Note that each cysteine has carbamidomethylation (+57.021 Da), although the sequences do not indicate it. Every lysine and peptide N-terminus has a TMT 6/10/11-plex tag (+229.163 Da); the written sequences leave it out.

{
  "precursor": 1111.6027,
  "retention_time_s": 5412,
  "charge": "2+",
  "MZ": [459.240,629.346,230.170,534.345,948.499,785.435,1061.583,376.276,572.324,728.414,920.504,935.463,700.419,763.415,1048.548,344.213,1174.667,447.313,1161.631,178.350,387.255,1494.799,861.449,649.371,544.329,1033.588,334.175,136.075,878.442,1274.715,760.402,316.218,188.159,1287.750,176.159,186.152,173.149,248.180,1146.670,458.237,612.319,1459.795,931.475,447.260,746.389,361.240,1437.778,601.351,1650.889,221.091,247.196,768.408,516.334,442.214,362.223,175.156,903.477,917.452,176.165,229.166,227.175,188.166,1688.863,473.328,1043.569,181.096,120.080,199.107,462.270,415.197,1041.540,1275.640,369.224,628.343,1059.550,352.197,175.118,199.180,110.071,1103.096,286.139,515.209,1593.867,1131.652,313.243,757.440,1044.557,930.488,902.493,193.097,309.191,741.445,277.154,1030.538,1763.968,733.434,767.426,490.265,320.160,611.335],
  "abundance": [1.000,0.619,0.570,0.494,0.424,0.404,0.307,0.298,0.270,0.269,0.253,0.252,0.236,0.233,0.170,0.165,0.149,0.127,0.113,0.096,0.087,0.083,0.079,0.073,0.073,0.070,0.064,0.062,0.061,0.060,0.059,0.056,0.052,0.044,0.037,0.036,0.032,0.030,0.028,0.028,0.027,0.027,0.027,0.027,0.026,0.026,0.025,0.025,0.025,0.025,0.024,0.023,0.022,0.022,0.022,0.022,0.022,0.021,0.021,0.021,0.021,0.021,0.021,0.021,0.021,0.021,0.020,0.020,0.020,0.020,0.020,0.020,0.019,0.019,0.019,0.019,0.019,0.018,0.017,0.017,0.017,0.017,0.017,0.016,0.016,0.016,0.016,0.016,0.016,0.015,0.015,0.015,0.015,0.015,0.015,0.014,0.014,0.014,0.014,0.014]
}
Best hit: NDLGVGYLLLGDNDSAK - confident, 99%
Mods: only the fixed ones; Precursor error: -3.9 ppm; Bond coverage: 16 of 16; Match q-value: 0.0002; From protein: Aspartyl/asparaginyl beta-hydroxylase (Asph, Q8BSY0); Protein positions: 441-457; Species: Mus musculus; Order not fixed by the main ion series: none
Peaks accounted for: 376.276 [y1 +K], 447.313 [y2 +A], 534.345 [y3 +S], 649.371 [y4 +D], 763.415 [y5 +N], 878.442 [y6 +D], 935.463 [y7 +G], 1048.548 [y8 +L], 1161.631 [y9 +L], 1274.715 [y10 +L], 1437.778 [y11 +Y], 1494.799 [y12 +G], 1593.867 [y13 +V], 1650.889 [y14 +G], 1763.968 [y15 +L], 344.213 [b1 +N], 459.240 [b2 +D], 572.324 [b3 +L], 629.346 [b4 +G], 728.414 [b5 +V], 785.435 [b6 +G], 948.499 [b7 +Y], 1061.583 [b8 +L], 1174.667 [b9 +L], 1287.750 [b10 +L], 1459.795 [b12 +GD], 1688.863 [b14 +ND], 516.334 [y3-H2O], 746.389 [y5-NH3], 917.452 [y7-H2O], 1030.538 [y8-H2O], 442.214 [b2-NH3], 611.335 [b4-H2O], 612.319 [b4-NH3], 767.426 [b6-H2O], 768.408 [b6-NH3], 930.488 [b7-H2O], 931.475 [b7-NH3], 1043.569 [b8-H2O], 1044.557 [b8-NH3], 316.218 [a1], 544.329 [a3], 601.351 [a4], 700.419 [a5], 757.440 [a6], 920.504 [a7], 1033.588 [a8], 1146.670 [a9], 1103.096 [precursor-NH3^2], 193.097 [internal GY-CO], 199.180 [internal LL-CO], 221.091 [internal GY], 227.175 [internal LL], 277.154 [internal YL], 286.139 [internal DLG], 320.160 [internal VGY], 334.175 [internal GYL], 447.260 [internal GYLL], 136.075 [Imm-Y], 230.170 [cleaved tag]

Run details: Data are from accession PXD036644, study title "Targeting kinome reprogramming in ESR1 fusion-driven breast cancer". The study covers Homo sapiens and Mus musculus. Conditions of this sample: material: patient-derived xenograft tumor; clinical group: ER-positive breast cancer; fraction: 05. The proteins had been digested by trypsin. Fragmentation was carried out by HCD, with LTQ Orbitrap as the instrument.